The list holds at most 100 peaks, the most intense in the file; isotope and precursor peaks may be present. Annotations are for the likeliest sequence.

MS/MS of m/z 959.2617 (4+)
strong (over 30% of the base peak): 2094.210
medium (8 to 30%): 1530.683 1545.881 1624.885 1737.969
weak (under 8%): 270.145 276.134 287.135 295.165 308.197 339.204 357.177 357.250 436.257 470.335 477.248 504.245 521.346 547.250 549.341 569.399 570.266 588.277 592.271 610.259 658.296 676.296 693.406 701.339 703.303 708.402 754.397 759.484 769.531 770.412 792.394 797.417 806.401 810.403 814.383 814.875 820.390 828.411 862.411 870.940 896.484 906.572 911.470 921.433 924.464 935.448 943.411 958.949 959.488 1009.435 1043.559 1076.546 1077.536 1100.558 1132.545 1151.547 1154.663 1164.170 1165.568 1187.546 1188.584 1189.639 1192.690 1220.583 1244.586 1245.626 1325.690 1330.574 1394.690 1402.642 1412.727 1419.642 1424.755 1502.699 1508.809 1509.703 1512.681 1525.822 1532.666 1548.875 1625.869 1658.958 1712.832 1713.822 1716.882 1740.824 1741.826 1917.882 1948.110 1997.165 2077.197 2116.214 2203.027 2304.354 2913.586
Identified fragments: 357.250 (y3) | 470.335 (y4) | 569.399 (y5) | 769.531 (y7) | 906.572 (y8) | 1192.690 (y11) | 1545.881 (y14) | 1658.958 (y15) | 1997.165 (y18) | 2094.210 (y19) | 2304.354 (y21) | 806.401 (b8) | 943.411 (b9) | 1187.546 (b11) | 1402.642 (b14) | 1530.683 (b15) | 1740.824 (b17) | 2077.197 (y19-17) | 270.145 (b3-18) | 357.177 (b4-18) | 504.245 (b5-18) | 676.296 (b7-17) | 1512.681 (b15-18) | 1917.882 (b19-17) | 1502.699 (a15) | 1712.832 (a17) | 287.135 (internal TGQ) | 308.197 (internal PLP) | 339.204 (internal QPL) | 436.257 (internal QPLP) | 549.341 (internal PPLQI) | 588.277 (internal PFGTGQ) | 1713.822 (a17 isotope) | 1741.826 (b17 isotope)
Candidate: LSSSFGNLDPFGTGQPLPPLQIPQQSAQHSIVLPLK plus a sodium ion in place of a proton (+21.982 Da), site not determined
Confidence: about even

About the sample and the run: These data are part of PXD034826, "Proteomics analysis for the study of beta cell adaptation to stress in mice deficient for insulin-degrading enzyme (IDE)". Species: Mus musculus. The digestion used trypsin. MS/MS acquired on timsTOF. Processing: isotope clusters collapsed and converted to charge 1; other peaks left as measured.